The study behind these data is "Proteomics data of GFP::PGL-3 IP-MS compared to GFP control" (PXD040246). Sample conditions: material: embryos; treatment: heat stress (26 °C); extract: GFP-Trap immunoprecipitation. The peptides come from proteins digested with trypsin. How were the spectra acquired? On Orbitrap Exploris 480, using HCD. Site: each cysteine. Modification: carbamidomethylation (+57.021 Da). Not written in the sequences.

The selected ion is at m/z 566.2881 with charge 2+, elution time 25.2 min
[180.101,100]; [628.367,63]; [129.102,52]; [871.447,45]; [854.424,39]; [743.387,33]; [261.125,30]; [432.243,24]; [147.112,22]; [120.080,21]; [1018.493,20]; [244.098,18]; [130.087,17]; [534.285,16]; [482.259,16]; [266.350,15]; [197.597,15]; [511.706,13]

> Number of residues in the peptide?
It has 10 residues.

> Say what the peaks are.
m/z 129.102: y1-H2O
m/z 130.087: y1-NH3
m/z 147.112: y1
m/z 261.125: b2
m/z 432.243: y4
m/z 482.259: internal PVDGI
m/z 534.285: precursor-CH4SO 2+
m/z 628.367: y6
m/z 743.387: y7
m/z 854.424: y8-NH3
m/z 871.447: y8

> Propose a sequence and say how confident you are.
LM[Oxidation]QDPVDGIK - 99%

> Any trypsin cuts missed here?
No site was missed.

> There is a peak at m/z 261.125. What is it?
The peak at m/z 261.125 is assigned to b2, which represents the first 2 residues (LM), charge 1+.